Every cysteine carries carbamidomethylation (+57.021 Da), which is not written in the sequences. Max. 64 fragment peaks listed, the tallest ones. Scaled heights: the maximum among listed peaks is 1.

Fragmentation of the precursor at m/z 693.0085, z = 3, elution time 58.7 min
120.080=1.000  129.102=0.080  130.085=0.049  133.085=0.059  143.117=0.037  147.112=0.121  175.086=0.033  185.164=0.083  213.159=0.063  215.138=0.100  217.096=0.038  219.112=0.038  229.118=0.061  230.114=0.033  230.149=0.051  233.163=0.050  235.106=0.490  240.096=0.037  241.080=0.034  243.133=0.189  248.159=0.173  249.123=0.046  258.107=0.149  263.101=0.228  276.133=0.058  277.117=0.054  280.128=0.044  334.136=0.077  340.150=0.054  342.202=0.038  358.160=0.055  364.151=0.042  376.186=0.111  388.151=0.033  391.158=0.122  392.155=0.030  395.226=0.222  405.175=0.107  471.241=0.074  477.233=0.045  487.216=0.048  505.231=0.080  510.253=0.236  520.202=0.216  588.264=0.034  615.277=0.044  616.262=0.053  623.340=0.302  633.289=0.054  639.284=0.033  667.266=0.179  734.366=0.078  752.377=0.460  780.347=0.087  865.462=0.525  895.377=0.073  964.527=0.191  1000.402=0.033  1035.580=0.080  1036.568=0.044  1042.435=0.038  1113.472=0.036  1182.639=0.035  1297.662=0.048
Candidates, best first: {"DFQEFIDFAVLEIDFTK": 0.99}
Formula: C99H141N19O30; Monoisotopic mass: 2076.0092 Da; Matched intensity: 88%; Observed mass: 2076.004 Da; Stretches of unproven order: D1-F2
Fragment matches: 120.080 immonium F, 129.102 y1-H2O, 130.085 y1-NH3, 147.112 y1, 185.164 VL-CO internal, 213.159 VL internal, 215.138 LE-CO internal, 219.112 FA internal, 229.118 ID internal, 230.114 QE-CO internal, 230.149 y2-H2O, 235.106 a2, 240.096 QE-H2O internal, 243.133 LE internal, 248.159 y2, 249.123 FT internal, 258.107 QE internal, 263.101 b2, 276.133 FQ internal, 277.117 EF internal, 334.136 DFA internal, 340.150 EID-H2O internal, 342.202 VLE internal, 358.160 EID internal, 364.151 DFT internal, 376.186 FID internal, 391.158 b3, 395.226 y3, 405.175 FQE internal, 471.241 LEID internal, 477.233 IDFT internal, 510.253 y4, 520.202 b4, 623.340 y5, 667.266 b5, 734.366 y6-H2O, 752.377 y6, 780.347 b6, 865.462 y7, 895.377 b7, 964.527 y8, 1042.435 b8, 1113.472 b9, 1182.639 y10, 1297.662 y11

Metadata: Protease: trypsin. The instrument was Orbitrap Exploris 480, and the fragmentation method was HCD.